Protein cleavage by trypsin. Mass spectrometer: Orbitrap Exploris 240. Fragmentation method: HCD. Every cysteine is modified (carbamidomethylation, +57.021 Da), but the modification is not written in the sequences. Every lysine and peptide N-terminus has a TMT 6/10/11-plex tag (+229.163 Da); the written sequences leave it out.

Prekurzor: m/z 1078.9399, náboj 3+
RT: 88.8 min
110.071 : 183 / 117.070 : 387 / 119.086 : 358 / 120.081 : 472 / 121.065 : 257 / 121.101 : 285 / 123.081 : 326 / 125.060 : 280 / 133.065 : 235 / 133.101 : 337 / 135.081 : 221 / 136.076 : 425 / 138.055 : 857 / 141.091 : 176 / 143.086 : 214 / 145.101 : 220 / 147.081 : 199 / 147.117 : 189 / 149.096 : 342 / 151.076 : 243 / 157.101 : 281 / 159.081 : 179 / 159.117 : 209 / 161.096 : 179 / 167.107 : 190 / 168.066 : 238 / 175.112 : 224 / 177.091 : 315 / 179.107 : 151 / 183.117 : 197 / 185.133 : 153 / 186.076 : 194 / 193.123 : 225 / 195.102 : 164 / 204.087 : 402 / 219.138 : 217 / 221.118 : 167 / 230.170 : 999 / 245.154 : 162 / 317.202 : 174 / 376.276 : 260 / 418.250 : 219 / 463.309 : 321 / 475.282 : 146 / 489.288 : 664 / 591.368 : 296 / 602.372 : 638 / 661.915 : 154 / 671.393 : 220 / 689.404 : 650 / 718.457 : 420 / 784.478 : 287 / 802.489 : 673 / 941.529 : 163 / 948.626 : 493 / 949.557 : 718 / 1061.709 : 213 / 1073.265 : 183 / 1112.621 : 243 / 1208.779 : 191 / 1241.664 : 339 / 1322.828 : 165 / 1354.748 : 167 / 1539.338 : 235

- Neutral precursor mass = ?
  3233.798 Da = 3 × (m/z − 1.00728).

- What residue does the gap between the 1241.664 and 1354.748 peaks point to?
  Spacing 113.084 -> leucine or isoleucine (L/I), residue mass 113.084.

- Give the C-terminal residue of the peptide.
  The residue is lysine (K).

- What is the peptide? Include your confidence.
  1) STAISLFYELSENDLNFIKQSK (0.99)

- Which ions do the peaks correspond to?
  {"376.28": "y1", "463.31": "y2", "591.37": "y3", "948.63": "y4", "1061.71": "y5", "1208.78": "y6", "1322.83": "y7", "661.92": "y7^2", "718.46": "y8^2", "317.20": "b1", "418.25": "b2", "489.29": "b3", "602.37": "b4", "689.40": "b5", "802.49": "b6", "949.56": "b7", "1112.62": "b8", "1241.66": "b9", "1354.75": "b10", "671.39": "b5-18", "784.48": "b6-18", "1073.27": "precursor-17^3", "120.08": "imm F", "136.08": "imm Y", "230.17": "whole tag"}

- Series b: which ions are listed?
  b1, b2, b3, b4, b5, b6, b7, b8, b9 and b10.

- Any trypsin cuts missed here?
  missed=1; after K19.